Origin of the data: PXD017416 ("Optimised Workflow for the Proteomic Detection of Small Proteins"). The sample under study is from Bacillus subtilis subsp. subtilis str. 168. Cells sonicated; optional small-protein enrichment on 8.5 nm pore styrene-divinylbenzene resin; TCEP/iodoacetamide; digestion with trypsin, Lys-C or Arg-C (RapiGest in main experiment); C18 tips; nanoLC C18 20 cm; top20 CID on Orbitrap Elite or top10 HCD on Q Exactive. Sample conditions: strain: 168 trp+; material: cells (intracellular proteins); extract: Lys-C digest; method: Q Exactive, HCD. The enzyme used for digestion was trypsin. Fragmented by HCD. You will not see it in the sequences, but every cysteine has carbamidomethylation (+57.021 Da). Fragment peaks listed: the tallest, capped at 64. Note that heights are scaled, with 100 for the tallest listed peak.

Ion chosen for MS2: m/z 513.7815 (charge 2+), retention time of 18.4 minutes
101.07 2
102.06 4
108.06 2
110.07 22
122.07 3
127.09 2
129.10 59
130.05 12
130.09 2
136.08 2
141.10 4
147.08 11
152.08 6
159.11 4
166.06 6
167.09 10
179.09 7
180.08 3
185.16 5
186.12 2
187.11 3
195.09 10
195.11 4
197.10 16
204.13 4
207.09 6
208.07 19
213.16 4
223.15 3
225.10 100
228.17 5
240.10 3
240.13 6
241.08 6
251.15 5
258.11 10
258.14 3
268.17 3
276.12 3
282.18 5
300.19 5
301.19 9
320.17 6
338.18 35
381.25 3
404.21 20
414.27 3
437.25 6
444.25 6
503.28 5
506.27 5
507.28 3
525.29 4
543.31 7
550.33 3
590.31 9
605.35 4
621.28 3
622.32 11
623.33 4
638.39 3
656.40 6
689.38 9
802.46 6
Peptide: SHLVSVKEQ, 99%
Mods: none
Monoisotopic mass: 1025.5506 Da
Error: -2.1 ppm
Share of listed intensity explained: 60%
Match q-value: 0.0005
Source protein: Large ribosomal subunit protein uL30 (rpmD, P19947)
Residues: 51-59
Taxon: Bacillus subtilis
Specificity: one end was not made by the enzyme
Matched peaks:
imm Q	101.07
imm E	102.06
imm H	110.07
y1-NH3	130.05
y1	147.08
VS-CO internal	159.11
LV-CO internal	185.16
VS internal	187.11
a2	197.10
b2-H2O	207.09
LV internal	213.16
HL-CO internal	223.15
b2	225.10
VK internal	228.17
KE-H2O internal	240.13
HL internal	251.15
y2-H2O	258.11
KE internal	258.14
y2	276.12
LVS-H2O internal	282.18
LVS internal	300.19
b3-H2O	320.17
b3	338.18
y3	404.21
VSVK internal	414.27
b4	437.25
y4	503.28
b5-H2O	506.27
y5	590.31
y6	689.38
y7	802.46